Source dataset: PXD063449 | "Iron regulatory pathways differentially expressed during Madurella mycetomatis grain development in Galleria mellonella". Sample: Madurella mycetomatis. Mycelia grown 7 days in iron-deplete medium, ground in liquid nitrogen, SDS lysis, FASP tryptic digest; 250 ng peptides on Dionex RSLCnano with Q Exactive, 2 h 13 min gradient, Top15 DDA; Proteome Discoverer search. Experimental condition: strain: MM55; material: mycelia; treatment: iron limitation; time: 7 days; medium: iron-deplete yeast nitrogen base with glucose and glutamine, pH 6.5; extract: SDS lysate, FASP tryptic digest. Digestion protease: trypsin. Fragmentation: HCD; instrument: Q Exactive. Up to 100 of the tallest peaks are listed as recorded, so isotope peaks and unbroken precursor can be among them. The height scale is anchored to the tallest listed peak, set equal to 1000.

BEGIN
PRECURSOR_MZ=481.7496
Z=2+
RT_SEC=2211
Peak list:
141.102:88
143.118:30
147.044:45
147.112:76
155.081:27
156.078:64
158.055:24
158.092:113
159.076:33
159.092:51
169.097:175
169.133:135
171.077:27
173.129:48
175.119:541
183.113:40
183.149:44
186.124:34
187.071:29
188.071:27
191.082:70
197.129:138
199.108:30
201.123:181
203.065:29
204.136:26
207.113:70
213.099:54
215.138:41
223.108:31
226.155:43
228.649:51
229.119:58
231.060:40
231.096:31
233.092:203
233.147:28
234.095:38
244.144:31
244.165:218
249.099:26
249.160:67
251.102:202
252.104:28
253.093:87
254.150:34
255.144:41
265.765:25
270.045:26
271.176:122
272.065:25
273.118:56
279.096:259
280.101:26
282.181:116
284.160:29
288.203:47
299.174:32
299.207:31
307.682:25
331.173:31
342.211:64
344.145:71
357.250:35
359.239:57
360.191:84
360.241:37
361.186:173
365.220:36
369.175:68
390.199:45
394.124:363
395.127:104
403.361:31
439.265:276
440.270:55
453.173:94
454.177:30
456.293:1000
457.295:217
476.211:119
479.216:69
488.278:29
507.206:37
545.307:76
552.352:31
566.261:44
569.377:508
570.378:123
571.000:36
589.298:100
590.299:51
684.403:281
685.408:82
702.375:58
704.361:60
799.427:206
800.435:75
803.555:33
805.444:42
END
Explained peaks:
- 175.119: y1
- 288.203: y2
- 359.239: y3
- 456.293: y4
- 228.649: y4(2+)
- 569.377: y5
- 684.403: y6
- 799.427: y7
- 279.096: b2
- 394.124: b3
- 507.206: b4
- 158.092: y1-17
- 271.176: y2-17
- 342.211: y3-17
- 439.265: y4-17
- 552.352: y5-17
- 251.102: a2
- 479.216: a4
- 141.102: internal-PA-28
- 169.097: internal-PA
- 201.123: internal-DI-28
- 203.065: internal-DD-28
- 229.119: internal-DI
- 231.060: internal-DD
- 282.181: internal-IPA
- 344.145: internal-DDI
- 252.104: a2 isotope
- 280.101: b2 isotope
- 395.127: b3 isotope
- 440.270: y4-17 isotope
- 457.295: y4 isotope
- 570.378: y5 isotope
- 685.408: y6 isotope
- 800.435: y7 isotope
Possible identities:
#1 YDDIPALR, probability 99%
Formula: C43H67N11O14
Monoisotopic mass: 961.4869 Da
Error: -2.3 ppm
Matched intensity: 61%
Bonds covered: 7 of 7